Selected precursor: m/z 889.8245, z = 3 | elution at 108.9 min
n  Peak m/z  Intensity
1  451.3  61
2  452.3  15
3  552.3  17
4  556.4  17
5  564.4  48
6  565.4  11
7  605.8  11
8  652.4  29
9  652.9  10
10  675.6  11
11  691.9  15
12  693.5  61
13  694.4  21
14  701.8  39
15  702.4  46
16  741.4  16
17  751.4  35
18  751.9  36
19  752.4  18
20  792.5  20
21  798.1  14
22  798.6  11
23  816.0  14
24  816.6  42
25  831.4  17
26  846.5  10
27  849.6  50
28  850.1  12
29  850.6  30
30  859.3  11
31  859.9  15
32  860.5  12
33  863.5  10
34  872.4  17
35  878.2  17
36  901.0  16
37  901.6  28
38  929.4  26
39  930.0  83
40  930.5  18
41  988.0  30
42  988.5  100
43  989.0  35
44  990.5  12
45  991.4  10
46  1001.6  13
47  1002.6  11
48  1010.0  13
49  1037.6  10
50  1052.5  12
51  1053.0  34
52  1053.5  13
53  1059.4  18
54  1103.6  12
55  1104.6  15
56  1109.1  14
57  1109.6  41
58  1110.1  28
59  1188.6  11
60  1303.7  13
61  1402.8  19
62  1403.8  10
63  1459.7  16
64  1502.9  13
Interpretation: [TMTpro]-EEAEQVIAEVVESTGVELK[TMTpro], probability 99%
Mods: a TMTpro tag on the N-terminus and a TMTpro tag on K19; Matched intensity: 43%; Cleavages seen: 11 of 18; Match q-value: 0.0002; Organism: Streptomyces formicae; Neutral mass: 2666.452 Da
Fragment matches: 988.5 is b16²⁺ | 451.3 is y1 | 693.5 is y3 | 849.6 is y5 | 564.4 is y2 | 702.4 is b10²⁺ | 751.9 is b11²⁺ | 652.4 is b9²⁺ | 694.4 is y3 M+1 | 792.5 is y4 | 1402.8 is b10 | 901.0 is b14-H2O²⁺ | 452.3 is y1 M+1 | 816.0 is b12²⁺ | 1109.1 is b18²⁺ | 1303.7 is b9 | 990.5 is b6 | 1103.6 is b7 | 1052.5 is b17²⁺ | 565.4 is y2 M+1 | 863.5 is a5 | 1403.8 is b10 M+1 | 1037.6 is y7

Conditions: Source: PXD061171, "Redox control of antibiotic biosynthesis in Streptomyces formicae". Source species: Streptomyces formicae. Recorded for this sample: material: whole-cell biomass; medium: SFM agar; time: 5 days growth. Digest: trypsin. For these measurements the instrument was Orbitrap Eclipse and fragmentation was done by CID. Low-resolution MS/MS; allow 0.5 m/z on fragment masses.